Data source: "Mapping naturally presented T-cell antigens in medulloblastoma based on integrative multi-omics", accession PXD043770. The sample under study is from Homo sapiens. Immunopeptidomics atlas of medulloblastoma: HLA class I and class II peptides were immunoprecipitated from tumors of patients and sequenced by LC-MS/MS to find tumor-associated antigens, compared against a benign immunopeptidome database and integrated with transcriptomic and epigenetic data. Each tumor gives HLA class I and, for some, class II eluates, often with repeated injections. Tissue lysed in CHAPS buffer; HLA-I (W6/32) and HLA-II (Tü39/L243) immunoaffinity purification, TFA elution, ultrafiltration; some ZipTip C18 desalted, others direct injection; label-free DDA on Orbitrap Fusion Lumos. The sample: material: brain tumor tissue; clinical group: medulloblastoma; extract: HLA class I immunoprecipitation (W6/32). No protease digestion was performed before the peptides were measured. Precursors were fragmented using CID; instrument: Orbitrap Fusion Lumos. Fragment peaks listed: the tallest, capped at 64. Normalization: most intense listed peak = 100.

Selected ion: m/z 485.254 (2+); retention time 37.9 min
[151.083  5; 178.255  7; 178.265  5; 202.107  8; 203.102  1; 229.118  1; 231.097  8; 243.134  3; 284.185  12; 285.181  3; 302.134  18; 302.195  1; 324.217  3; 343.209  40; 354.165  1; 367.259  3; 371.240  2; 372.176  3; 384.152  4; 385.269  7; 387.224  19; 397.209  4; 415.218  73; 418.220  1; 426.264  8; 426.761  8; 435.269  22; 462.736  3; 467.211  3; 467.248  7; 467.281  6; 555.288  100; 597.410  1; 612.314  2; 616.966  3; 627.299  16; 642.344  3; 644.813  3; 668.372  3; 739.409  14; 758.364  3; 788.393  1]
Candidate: TEAIPDPRA (prob. 99%)
PTMs: none
Share of listed intensity explained: 67%
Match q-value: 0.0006
Source protein: Sarcoplasmic/endoplasmic reticulum calcium ATPase 3 (ATP2A3, Q93084)
Organism: Homo sapiens
Order not fixed by the main ion series: T1-E2, P5-D6, P7-A9
Peak annotations:
* 343.209 = y3
* 555.288 = y5
* 668.372 = y6
* 739.409 = y7
* 231.097 = b2
* 302.134 = b3
* 415.218 = b4
* 627.299 = b6
* 397.209 = b4-H2O
* 203.102 = a2
* 387.224 = a4